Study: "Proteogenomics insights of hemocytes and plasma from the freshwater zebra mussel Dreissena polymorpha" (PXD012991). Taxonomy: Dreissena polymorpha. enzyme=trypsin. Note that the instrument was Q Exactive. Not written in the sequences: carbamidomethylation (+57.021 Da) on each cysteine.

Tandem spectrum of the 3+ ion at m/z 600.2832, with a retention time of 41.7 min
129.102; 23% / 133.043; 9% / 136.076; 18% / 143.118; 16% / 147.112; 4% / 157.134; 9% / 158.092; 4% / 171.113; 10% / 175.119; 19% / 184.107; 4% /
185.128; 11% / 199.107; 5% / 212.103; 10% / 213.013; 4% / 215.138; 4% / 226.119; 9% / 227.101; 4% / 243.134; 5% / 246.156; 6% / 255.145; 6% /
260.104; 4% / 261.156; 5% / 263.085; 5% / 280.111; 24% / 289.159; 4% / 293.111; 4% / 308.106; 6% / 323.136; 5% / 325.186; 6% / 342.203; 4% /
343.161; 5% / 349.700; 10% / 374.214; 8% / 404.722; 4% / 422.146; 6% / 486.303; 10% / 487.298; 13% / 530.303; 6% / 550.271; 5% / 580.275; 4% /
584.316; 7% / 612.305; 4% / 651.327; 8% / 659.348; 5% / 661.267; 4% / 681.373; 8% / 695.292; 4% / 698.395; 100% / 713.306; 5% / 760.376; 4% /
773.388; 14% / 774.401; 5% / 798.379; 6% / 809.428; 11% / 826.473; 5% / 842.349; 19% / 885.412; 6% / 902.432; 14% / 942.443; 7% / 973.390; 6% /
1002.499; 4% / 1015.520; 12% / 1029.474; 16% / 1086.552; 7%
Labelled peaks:
133.04,a1
136.08,immonium Y
158.09,y1-NH3
175.12,y1
184.11,int(PN-CO)
212.10,int(PN)
226.12,int(QP)
246.16,y2
260.10,int(MQ)
280.11,a2
293.11,int(YE)
308.11,b2
325.19,int(PNL)
349.70,y6^2
374.21,y3
422.15,b3
487.30,y4
584.32,y5-NH3
681.37,y6-NH3
695.29,b5-H2O
698.40,y6
713.31,b5
809.43,y7-NH3
842.35,b6
973.39,b7
Possible peptides:
- CFNKYEMQPNLQAR, probability 0.99
Elemental formula: C77H119N23O23S2 | Calculated mass: 1797.8291 Da | Error: -0.7 ppm | Intensity explained: 53% | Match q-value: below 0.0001 | Source protein: Metalloendopeptidase (DPMN_150155, A0A9D4FH62) | Organism: Dreissena polymorpha | Measured neutral mass: 1797.828 Da
Likely interfering peptide: LALENEQLNR, 2+, precursor 600.32. Ions: b2 185.13, y2 289.16, y4 530.30, y5 659.35, y6 773.39, y7 902.43, y8 1015.52, y9 1086.55